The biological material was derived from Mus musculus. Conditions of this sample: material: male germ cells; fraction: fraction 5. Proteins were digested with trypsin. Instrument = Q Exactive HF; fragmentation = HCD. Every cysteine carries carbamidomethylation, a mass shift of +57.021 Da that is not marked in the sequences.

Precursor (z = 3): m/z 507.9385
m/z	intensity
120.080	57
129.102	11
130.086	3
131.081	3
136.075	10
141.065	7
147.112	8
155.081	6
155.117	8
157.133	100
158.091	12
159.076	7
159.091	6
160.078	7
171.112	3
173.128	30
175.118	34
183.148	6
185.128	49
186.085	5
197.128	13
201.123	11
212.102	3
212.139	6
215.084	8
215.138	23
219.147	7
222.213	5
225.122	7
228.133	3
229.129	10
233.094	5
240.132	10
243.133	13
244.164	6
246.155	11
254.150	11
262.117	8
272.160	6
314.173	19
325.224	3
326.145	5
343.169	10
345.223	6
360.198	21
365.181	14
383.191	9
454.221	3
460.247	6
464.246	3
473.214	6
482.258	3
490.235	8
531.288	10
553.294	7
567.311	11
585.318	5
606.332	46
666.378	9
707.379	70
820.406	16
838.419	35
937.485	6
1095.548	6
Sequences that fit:
- ALELGTVMTVFNAR [99%]
Molecular formula: C67H112N18O20S; Monoisotopic mass: 1520.8021 Da; Intensity explained: 78%; Backbone bonds with an ion: 10 of 13; Species: Mus musculus; Neutral mass: 1520.794 Da
Labelled peaks:
- immonium F, 120.080
- int(GT-CO), 131.081
- int(GT-H2O), 141.065
- a2, 157.133
- y1-NH3, 158.091
- int(GT), 159.076
- int(LG), 171.112
- int(TV-CO), 173.128
- y1, 175.118
- b2, 185.128
- int(NA), 186.085
- int(TV), 201.123
- int(MT-H2O), 215.084
- int(LE-CO), 215.138
- int(LE-H2O), 225.122
- y2-NH3, 229.129
- int(MT), 233.094
- int(LE), 243.133
- y2, 246.155
- int(LGT-H2O), 254.150
- int(FN), 262.117
- int(LGT), 272.160
- b3, 314.173
- y3-NH3, 343.169
- y3, 360.198
- y8-H2O^2, 460.247
- y4-NH3, 490.235
- b6-H2O, 567.311
- b6, 585.318
- y5, 606.332
- b7-H2O, 666.378
- y6, 707.379
- y7-H2O, 820.406
- y7, 838.419
- y8, 937.485
- y10, 1095.548